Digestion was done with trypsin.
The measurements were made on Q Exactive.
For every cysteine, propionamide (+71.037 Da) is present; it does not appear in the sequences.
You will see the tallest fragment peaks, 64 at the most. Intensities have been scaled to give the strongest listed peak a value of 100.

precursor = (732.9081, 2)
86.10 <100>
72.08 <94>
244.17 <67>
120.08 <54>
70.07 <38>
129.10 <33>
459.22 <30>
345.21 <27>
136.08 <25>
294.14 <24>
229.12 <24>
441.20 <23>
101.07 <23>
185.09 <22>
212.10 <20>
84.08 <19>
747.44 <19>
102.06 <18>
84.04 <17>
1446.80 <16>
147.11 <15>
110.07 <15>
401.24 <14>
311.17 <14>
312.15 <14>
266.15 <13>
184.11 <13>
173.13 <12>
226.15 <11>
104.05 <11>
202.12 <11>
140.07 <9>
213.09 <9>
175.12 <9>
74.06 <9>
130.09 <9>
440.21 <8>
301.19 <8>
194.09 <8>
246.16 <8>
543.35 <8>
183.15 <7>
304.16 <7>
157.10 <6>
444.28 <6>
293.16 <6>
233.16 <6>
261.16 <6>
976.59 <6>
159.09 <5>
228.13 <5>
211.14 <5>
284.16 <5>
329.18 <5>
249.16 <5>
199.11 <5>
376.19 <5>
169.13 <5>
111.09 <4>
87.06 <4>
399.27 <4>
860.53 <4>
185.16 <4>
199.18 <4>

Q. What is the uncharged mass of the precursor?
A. The m/z less the proton mass (1.00728), all multiplied by 2, is 1463.802 Da.

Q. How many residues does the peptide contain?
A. Its length is 13 residues.

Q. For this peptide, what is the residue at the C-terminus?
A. It is lysine (K).

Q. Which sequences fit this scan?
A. QTVEFLGFVVTPK
ID confidence: secure
Close rivals: none

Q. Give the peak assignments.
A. 70.07 (imm(P)), 72.08 (imm(V)), 74.06 (imm(T)), 84.04 (imm(E-H2O)), 84.08 (imm(K-NH3)), 86.10 (imm(L/I)), 101.07 (a1), 102.06 (imm(E)), 120.08 (imm(F)), 129.10 (y1-H2O), 130.09 (y1-NH3), 147.11 (y1), 199.11 (internal TP), 202.12 (a2), 212.10 (b2-H2O), 213.09 (b2-NH3), 226.15 (y2-H2O), 229.12 (internal VE), 233.16 (internal FL-CO), 244.17 (y2), 261.16 (internal FL), 301.19 (a3), 304.16 (internal GFV), 311.17 (b3-H2O), 312.15 (b3-NH3), 329.18 (b3), 345.21 (y3), 376.19 (internal VEF), 440.21 (b4-H2O), 441.20 (b4-NH3), 444.28 (y4), 543.35 (y5), 747.44 (y7), 860.53 (y8)

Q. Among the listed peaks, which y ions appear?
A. y1, y2, y3, y4, y5, y7 and y8.

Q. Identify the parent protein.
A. Retrotransposon-like protein 1 (RTL1, A6NKG5), residues 773 to 785.